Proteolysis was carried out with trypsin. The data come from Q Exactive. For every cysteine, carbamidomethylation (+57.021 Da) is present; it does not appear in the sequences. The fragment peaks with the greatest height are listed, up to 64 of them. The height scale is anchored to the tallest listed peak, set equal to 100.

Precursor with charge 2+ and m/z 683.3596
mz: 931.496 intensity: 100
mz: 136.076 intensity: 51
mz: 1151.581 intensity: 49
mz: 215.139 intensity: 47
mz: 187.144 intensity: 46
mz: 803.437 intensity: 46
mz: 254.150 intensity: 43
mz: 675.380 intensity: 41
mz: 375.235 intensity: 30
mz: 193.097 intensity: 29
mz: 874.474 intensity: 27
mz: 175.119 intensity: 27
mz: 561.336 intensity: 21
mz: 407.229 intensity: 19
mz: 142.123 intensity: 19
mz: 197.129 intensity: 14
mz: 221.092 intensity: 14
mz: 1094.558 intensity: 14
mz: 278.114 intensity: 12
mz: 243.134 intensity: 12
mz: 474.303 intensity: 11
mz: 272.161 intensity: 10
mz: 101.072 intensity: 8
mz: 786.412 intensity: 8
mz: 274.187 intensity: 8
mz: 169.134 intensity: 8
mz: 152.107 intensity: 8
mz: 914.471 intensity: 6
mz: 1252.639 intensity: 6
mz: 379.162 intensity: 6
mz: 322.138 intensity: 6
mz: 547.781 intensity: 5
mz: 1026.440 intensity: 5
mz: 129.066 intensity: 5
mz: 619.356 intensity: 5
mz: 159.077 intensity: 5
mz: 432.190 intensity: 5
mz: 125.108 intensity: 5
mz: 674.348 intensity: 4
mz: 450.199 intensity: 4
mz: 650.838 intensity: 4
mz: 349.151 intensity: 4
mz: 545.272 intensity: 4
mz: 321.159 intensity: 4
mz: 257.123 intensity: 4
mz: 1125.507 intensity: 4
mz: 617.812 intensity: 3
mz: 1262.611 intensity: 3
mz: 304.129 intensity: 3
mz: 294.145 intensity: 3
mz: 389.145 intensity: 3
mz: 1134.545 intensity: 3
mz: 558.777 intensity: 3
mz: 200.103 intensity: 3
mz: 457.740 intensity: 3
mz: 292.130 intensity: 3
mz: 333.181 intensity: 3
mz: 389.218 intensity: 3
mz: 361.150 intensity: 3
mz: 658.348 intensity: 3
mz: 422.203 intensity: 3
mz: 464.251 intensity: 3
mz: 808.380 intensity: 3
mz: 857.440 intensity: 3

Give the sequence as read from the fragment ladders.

Precursor m/z 683.3596 at 2+ works out to 1364.705 Da neutral mass.

y series, read from the C-terminus, starting from water plus a proton (19.018):
y1 175.119: +156.101 = R
y2 274.187: +99.068 = V
y3 375.235: +101.048 = T
y4 474.303: +99.068 = V
y5 561.336: +87.033 = S
y6 675.380: +114.044 = N
y7 803.437: +128.057 = Q
y8 874.474: +71.037 = A
y9 931.496: +57.022 = G
y10 1094.558: +163.062 = Y
y11 1151.581: +57.023 = G
y12 1252.639: +101.058 = T
What is left from the last y ion to MH+: 113.07 = L/I

With a proton (1.007) as the starting point, the b ladder from the N-terminus reads:
b2 215.139: +214.132 = a gap (could be L/I + T, in either order)
b3 272.161: +57.022 = G

It matches LTGYGAQNSVTVR, which is 1364.705 Da by calculation. Telling L from I takes more than these masses.

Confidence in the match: very strong
Peak annotations:
m/z 101.07: imm. Q
m/z 129.07: internal GA
m/z 136.08: imm. Y
m/z 159.08: internal TG
m/z 175.12: y1
m/z 187.14: a2
m/z 193.10: internal GY-CO
m/z 197.13: b2-H2O
m/z 200.10: internal AQ
m/z 215.14: b2
m/z 221.09: internal GY
m/z 254.15: b3-H2O
m/z 257.12: internal GAQ
m/z 272.16: b3
m/z 274.19: y2
m/z 278.11: internal GYG
m/z 292.13: internal YGA
m/z 304.13: internal TGY-H2O
m/z 322.14: internal TGY
m/z 349.15: internal GYGA
m/z 375.24: y3
m/z 379.16: internal TGYG
m/z 457.74: y9-NH3++
m/z 474.30: y4
m/z 545.27: b6-H2O
m/z 547.78: y10++
m/z 561.34: y5
m/z 617.81: y12-H2O++
m/z 658.35: y6-NH3
m/z 675.38: y6
m/z 786.41: y7-NH3
m/z 803.44: y7
m/z 874.47: y8
m/z 914.47: y9-NH3
m/z 931.50: y9
m/z 1094.56: y10
m/z 1134.55: y11-NH3
m/z 1151.58: y11
m/z 1252.64: y12